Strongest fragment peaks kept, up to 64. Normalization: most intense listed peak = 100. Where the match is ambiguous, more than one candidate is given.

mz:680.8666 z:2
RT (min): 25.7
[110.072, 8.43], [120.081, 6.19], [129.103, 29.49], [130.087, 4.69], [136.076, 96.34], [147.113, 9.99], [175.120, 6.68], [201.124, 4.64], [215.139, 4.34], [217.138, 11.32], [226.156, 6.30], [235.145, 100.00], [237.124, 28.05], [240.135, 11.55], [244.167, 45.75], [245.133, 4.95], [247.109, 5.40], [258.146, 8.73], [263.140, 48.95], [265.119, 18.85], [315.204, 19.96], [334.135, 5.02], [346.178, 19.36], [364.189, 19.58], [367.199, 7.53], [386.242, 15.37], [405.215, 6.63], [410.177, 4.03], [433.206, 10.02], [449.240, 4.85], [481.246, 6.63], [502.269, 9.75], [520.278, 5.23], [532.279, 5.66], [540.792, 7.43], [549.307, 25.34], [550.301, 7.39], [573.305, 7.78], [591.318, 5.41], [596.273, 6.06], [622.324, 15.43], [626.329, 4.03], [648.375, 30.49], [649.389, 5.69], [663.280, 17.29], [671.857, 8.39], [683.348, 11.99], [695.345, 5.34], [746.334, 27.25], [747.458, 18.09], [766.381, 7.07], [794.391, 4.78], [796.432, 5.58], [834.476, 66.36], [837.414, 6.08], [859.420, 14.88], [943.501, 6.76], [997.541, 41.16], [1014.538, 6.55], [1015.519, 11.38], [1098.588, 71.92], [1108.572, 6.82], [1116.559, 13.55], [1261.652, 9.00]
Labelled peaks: 147.113 is y1, 244.167 is y2, 315.204 is y3, 386.242 is y4, 549.307 is y5, 648.375 is y6, 834.476 is y8, 997.541 is y9, 1098.588 is y10, 1261.652 is y11, 263.140 is b2, 364.189 is b3, 129.103 is y1-H2O, 130.087 is y1-NH3, 226.156 is y2-H2O, 532.279 is y5-NH3, 540.792 is y10-H2O^2+, 622.324 is y11-H2O^2+, 245.133 is b2-H2O, 346.178 is b3-H2O, 596.273 is b5-H2O, 695.345 is b6-H2O, 235.145 is a2, 671.857 is parent-H2O^2+, 237.124 is internal YT-CO, 240.135 is internal AAP, 247.109 is internal YT-H2O, 265.119 is internal YT, 405.215 is internal VYAA, 449.240 is internal YSVV, 136.076 is immonium Y
Candidates:
1) VYTYSVVYAAPK 99%
Chemical formula: C66H97N13O18 | Theoretical neutral mass: 1359.7075 Da | Matched intensity: 73% | Backbone bonds with an ion: 10 of 11 | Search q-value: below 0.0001

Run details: The study's record names Nitratidesulfovibrio vulgaris str. Hildenborough and Methanococcus maripaludis S2. The sample: material: whole cells; medium: CCMA medium, anaerobic, 37 °C; time: stationary phase. Cleavage enzyme: trypsin. The spectra come from Orbitrap Exploris 480, and fragmentation was by HCD.